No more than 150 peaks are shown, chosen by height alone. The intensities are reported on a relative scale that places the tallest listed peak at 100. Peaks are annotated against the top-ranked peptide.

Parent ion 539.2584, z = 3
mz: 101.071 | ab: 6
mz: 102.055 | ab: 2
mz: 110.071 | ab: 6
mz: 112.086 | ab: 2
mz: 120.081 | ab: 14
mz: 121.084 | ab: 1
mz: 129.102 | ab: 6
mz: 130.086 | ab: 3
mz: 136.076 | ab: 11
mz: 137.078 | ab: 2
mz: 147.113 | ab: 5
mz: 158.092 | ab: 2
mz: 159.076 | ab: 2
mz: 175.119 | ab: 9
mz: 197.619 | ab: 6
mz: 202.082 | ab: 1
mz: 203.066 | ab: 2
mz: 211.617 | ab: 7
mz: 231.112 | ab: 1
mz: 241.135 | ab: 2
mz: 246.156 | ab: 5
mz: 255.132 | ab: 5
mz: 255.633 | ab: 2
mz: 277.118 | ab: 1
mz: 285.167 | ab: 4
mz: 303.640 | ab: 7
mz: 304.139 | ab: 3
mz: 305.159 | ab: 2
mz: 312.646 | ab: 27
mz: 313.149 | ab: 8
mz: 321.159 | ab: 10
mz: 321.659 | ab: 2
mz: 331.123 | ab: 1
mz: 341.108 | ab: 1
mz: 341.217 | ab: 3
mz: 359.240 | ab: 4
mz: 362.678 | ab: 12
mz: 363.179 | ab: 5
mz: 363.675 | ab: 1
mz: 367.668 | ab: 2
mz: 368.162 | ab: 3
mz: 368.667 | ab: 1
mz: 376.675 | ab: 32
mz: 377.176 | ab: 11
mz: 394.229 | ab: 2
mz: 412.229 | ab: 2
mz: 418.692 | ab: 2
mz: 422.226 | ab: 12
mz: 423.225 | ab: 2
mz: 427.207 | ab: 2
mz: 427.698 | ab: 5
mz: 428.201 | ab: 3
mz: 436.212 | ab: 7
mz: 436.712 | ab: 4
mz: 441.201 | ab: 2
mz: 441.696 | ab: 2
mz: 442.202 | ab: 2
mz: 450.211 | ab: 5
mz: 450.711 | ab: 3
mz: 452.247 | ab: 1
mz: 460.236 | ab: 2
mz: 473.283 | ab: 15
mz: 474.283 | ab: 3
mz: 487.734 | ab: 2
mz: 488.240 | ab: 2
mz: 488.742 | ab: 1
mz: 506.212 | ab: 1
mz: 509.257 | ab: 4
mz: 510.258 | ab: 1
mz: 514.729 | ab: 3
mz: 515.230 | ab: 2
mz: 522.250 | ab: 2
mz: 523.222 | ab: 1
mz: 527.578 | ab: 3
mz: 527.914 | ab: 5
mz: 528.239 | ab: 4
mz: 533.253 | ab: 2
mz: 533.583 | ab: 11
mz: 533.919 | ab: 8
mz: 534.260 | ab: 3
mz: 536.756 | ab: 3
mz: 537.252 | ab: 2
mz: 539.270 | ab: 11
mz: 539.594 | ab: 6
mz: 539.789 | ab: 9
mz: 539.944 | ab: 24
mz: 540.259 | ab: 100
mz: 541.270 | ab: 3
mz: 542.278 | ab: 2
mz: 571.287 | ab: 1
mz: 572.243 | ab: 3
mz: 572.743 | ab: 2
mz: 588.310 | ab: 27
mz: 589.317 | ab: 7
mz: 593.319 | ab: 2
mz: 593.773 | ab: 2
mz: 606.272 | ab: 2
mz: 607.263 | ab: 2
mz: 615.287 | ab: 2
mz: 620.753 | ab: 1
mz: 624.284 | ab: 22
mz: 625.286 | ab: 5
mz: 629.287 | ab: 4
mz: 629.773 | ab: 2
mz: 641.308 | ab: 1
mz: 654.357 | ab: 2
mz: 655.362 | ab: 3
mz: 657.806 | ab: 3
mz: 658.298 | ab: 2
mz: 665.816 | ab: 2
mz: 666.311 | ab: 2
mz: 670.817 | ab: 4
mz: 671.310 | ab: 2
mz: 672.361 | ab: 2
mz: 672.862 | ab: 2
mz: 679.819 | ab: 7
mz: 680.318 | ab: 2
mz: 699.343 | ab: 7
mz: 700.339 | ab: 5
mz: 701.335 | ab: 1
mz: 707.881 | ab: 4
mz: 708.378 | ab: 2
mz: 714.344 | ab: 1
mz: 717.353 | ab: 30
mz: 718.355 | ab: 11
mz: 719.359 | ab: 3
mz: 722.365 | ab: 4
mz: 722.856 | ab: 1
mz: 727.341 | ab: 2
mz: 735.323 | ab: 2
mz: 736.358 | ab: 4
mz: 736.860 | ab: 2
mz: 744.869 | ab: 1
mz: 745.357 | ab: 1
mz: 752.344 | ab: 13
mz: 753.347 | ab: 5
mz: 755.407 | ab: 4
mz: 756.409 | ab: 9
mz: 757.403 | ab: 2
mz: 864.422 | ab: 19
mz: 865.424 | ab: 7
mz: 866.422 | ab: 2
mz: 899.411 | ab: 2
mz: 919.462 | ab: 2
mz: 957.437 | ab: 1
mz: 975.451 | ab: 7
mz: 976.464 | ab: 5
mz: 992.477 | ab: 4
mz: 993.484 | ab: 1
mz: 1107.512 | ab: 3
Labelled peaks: 175.12 -> y1 +R, 246.16 -> y2 +A, 359.24 -> y3 +L, 473.28 -> y4 +N, 588.31 -> y5 +D, 717.35 -> y6 +E, 864.42 -> y7 +F, 992.48 -> y8 +Q, 1107.51 -> y9 +D, 285.17 -> b2 +RQ, 422.23 -> b3 +H, 211.62 -> b3++, 509.26 -> b4 +S, 255.13 -> b4++, 624.28 -> b5 +D, 312.65 -> b5++, 752.34 -> b6 +Q, 376.68 -> b6++, 899.41 -> b7 +F, 450.21 -> b7++, 514.73 -> b8++ +E, 572.24 -> b9++ +D, 158.09 -> y1-NH3, 571.29 -> y5-NH3, 699.34 -> y6-H2O, 975.45 -> y8-NH3, 487.73 -> y8-H2O++, 606.27 -> b5-H2O, 607.26 -> b5-NH3, 303.64 -> b5-H2O++, 735.32 -> b6-NH3, 367.67 -> b6-H2O++, 368.16 -> b6-NH3++, 441.20 -> b7-H2O++, 441.70 -> b7-NH3++, 506.21 -> b8-NH3++, 620.75 -> b10-NH3++, 394.23 -> a3, 533.25 -> prec-H2O+++, 533.58 -> prec-NH3+++, 203.07 -> int SD, 277.12 -> int FE, 331.12 -> int SDQ, 101.07 -> imm. Q, 102.06 -> imm. E, 110.07 -> imm. H, 112.09 -> imm. R-NH3, 120.08 -> imm. F, 121.08 -> imm. F isotope, 255.63 -> b4++ isotope, 304.14 -> b5-H2O++ isotope, 313.15 -> b5++ isotope, 368.67 -> b6-NH3++ isotope, 377.18 -> b6++ isotope, 450.71 -> b7++ isotope, 474.28 -> y4 isotope, 488.24 -> y8-H2O++ isotope, 488.74 -> y8-H2O++ 2nd isotope, 510.26 -> b4 isotope, 515.23 -> b8++ isotope, 533.92 -> prec-NH3+++ isotope, 572.74 -> b9++ isotope, 589.32 -> y5 isotope, 625.29 -> b5 isotope, 718.36 -> y6 isotope, 719.36 -> y6 2nd isotope, 753.35 -> b6 isotope, 865.42 -> y7 isotope, 866.42 -> y7 2nd isotope, 993.48 -> y8 isotope
Best match: RQHSDQFEDNLAR
Probability: 0.99
Mods: none | Elemental formula: C66H102N24O24 | Precursor error: +2.2 ppm | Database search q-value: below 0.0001 | Source protein: 3'-5' exonuclease (Amuc_0573, B2UPD3) | Residues: 291-303 | Organism: Akkermansia muciniphila | Precursor neutral mass: 1614.753 Da

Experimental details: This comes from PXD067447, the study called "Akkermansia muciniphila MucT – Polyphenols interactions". The sample comes from Akkermansia muciniphila ATCC BAA-835. Sample details: strain: MucT (ATCC BAA-835); material: cells; medium: basal medium; treatment: vehicle control; time: 12 h. For digestion, trypsin was used. Which instrument and fragmentation? Orbitrap Exploris 480 and HCD.